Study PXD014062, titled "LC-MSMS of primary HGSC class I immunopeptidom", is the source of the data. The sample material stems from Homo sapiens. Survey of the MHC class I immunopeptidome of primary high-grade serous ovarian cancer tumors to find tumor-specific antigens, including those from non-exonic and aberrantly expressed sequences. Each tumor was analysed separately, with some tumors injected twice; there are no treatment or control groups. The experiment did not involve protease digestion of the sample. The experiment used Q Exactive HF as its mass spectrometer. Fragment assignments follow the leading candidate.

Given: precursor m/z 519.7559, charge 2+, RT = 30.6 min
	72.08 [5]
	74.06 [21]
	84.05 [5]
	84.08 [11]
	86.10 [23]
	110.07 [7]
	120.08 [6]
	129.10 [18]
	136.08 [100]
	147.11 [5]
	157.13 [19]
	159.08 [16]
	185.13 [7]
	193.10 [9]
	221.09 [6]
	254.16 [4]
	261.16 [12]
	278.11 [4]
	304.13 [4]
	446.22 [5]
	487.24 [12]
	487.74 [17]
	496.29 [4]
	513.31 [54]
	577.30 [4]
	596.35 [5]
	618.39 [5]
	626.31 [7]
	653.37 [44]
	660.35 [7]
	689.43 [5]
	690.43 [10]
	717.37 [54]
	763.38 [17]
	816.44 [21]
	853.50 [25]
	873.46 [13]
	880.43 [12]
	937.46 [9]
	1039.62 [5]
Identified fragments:
- 74.06: a1
- 84.05: imm. Q-NH3
- 86.10: imm. L/I
- 136.08: imm. Y
- 159.08: b2
- 193.10: internal GY-CO
- 221.09: internal GY
- 254.16: internal PR
- 278.11: internal GYG
- 304.13: b3-H2O
- 496.29: y4-NH3
- 513.31: y4
- 596.35: y5-CH4SO
- 653.37: y6-CH4SO
- 660.35: y5
- 717.37: y6
- 816.44: y7-CH4SO
- 873.46: y8-CH4SO
- 880.43: y7
- 937.46: y8
Interpretation: TGYGM[Oxidation]PRQI
Certainty: 99%
Mods: oxidation on M5 | Chemical formula: C44H71N13O14S | Theoretical neutral mass: 1037.4964 Da | Matched intensity: 67% | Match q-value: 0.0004 | Precursor neutral mass: 1037.497 Da | Stretches of unproven order: P6-I9